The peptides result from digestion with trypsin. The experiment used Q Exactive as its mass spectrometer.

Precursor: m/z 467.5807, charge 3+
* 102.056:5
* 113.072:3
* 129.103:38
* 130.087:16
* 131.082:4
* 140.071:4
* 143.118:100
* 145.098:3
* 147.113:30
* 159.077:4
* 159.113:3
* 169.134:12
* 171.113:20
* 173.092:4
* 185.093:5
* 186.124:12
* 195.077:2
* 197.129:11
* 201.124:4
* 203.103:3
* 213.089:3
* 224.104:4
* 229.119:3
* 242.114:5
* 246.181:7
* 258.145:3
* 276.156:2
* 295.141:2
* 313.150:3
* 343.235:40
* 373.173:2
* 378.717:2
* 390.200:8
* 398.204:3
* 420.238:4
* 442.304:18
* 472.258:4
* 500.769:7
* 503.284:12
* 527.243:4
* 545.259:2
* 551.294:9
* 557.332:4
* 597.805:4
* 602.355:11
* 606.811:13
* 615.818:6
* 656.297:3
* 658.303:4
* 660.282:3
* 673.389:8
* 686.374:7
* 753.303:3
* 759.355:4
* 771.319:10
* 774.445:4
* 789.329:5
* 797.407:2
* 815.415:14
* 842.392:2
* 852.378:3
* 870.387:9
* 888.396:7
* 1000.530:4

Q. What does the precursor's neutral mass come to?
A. M = (m/z − 1.00728) × 3 = 1399.720 Da.

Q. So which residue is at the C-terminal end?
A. That is lysine (K).

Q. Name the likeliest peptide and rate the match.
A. AVETGKEEDVPVK, near certain, 99%

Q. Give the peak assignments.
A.
ion	m/z
immonium E	102.056
y1-H2O+	129.103
y1-NH3+	130.087
int TG-CO	131.082
a2+	143.118
y1+	147.113
int TG	159.077
int VP-CO	169.134
b2+	171.113
int GK	186.124
int VP	197.129
int VE-CO	201.124
int VE	229.119
y2+	246.181
int KE	258.145
y3+	343.235
y4+	442.304
y8++	472.258
y9++	500.769
y10++	551.294
y5+	557.332
y11-H2O++	606.811
y11++	615.818
y6+	686.374
y7-H2O+	797.407
y7+	815.415
y9+	1000.530

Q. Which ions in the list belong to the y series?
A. y1, y2, y3, y4, y5, y6, y7, y8, y9, y10 and y11.

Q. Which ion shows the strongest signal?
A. The ion a2+ accounts for m/z 143.118: the first 2 residues (AV), charge 1+, minus CO.